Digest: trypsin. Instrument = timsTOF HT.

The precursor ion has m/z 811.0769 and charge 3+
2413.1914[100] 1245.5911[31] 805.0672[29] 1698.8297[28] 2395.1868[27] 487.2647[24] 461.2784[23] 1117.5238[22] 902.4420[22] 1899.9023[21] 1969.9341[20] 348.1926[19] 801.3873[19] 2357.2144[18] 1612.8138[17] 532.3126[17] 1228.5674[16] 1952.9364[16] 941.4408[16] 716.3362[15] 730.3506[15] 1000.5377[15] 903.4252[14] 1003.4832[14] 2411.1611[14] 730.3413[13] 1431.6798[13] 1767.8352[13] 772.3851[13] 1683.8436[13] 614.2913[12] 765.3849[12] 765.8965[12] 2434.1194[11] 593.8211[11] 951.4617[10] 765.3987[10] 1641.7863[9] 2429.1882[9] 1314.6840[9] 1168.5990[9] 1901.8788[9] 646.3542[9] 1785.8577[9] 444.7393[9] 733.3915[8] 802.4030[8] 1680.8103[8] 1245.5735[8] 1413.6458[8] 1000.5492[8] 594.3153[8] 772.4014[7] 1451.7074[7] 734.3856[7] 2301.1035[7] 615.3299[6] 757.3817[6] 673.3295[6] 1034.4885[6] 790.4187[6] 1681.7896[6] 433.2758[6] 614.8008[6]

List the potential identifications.
#1 LAYIANSGPLWQNTTADQPGWK: 0.99

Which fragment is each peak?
{"b3": 348.1926, "b4": 461.2784, "y4": 487.2647, "b5": 532.3126, "y11-H2O++": 614.2913, "y5": 615.3299, "b6": 646.3542, "y12++": 716.3362, "y6": 730.3506, "b7": 733.3915, "b8-H2O": 772.4014, "b8": 790.4187, "y7": 801.3873, "precursor-H2O+++": 805.0672, "y8": 902.4420, "y17-H2O++": 941.4408, "b10": 1000.5492, "y9": 1003.4832, "y10": 1117.5238, "b11-H2O": 1168.5990, "y11-NH3": 1228.5674, "y11": 1245.5911, "b12": 1314.6840, "y12-H2O": 1413.6458, "y12": 1431.6798, "b15-H2O": 1612.8138, "y14": 1641.7863, "y15-H2O": 1680.8103, "y15-NH3": 1681.7896, "b16-H2O": 1683.8436, "y15": 1698.8297, "y16-H2O": 1767.8352, "y16": 1785.8577, "y17": 1899.9023, "y18-H2O": 1952.9364, "y21-NH3": 2301.1035}

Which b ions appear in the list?
b3, b4, b5, b6, b7, b8, b10 and b12.

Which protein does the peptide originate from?
Tail fiber protein (A0A6M4B7C7, Pseudomonas phage), residues 481 to 502.